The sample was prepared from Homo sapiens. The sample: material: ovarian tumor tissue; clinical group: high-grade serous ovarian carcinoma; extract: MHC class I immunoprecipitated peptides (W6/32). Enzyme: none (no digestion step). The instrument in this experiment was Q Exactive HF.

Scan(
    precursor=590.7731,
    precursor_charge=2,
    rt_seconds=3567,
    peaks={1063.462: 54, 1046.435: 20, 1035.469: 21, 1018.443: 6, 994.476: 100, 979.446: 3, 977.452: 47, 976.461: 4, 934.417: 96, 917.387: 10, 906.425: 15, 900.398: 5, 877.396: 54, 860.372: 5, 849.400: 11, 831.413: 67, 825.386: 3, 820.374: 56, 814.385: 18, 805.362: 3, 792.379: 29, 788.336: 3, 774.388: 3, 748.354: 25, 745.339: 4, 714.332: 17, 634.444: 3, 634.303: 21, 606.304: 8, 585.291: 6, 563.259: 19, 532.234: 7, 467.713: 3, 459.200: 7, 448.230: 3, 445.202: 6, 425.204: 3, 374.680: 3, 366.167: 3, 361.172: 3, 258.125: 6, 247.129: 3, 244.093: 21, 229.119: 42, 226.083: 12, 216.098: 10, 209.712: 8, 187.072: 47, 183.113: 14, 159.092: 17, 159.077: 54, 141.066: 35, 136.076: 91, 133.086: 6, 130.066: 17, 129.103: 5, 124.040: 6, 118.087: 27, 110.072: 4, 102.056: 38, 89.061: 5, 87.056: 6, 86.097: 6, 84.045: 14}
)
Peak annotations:
118.087  y1 +V
247.129  y2 +E
361.172  y3 +N
774.388  y6 +RAW
831.413  y7 +G
994.476  y8 +Y
187.072  b2 +GE
563.259  b5 +YGR
820.374  b7 +AW
934.417  b8 +N
467.713  b8^2+
1063.462  b9 +E
532.234  b9^2+
229.119  y2-H2O
814.385  y7-NH3
976.461  y8-H2O
977.452  y8-NH3
917.387  b8-NH3
459.200  b8-NH3^2+
1046.435  b9-NH3
159.077  a2
792.379  a7
906.425  a8
1035.469  a9
216.098  internal-NE-CO
226.083  internal-NE-H2O
244.093  internal-NE
258.125  internal-AW
448.230  internal-YGRA
84.045  Imm-E-H2O
87.056  Imm-N
102.056  Imm-E
136.076  Imm-Y
159.092  Imm-W
Possible sequences:
1) GEYGRAWNEV (prob. 0.99)
Modified residues: none
Calculated monoisotopic mass: 1179.5309 Da
Precursor error: +0.6 ppm
Share of listed intensity explained: 76%
From protein: Armadillo repeat-containing protein 3 (ARMC3, Q5W041)
Neutral mass: 1179.532 Da
Residues the ladder does not order: G1-E2, A6-W7